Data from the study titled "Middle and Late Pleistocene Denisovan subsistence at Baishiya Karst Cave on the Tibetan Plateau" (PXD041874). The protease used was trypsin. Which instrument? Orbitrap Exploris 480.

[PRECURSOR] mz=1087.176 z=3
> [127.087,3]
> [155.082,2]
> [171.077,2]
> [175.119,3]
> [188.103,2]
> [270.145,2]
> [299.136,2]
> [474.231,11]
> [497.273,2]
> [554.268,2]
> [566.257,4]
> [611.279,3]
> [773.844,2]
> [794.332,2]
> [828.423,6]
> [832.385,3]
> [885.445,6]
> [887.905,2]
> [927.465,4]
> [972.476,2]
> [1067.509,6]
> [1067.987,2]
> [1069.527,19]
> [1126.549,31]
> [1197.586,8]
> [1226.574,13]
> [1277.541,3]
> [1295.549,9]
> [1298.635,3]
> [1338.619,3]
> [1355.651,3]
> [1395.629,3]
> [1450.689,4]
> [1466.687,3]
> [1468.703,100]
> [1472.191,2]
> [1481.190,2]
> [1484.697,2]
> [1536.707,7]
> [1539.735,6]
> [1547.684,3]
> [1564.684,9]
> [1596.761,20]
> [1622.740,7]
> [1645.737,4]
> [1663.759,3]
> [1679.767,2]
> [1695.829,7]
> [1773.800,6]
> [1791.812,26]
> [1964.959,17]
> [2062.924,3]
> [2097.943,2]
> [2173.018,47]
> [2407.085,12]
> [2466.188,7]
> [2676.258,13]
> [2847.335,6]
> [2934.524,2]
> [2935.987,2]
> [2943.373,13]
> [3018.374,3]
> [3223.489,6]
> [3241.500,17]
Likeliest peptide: unassigned
Measured neutral mass: 3258.506 Da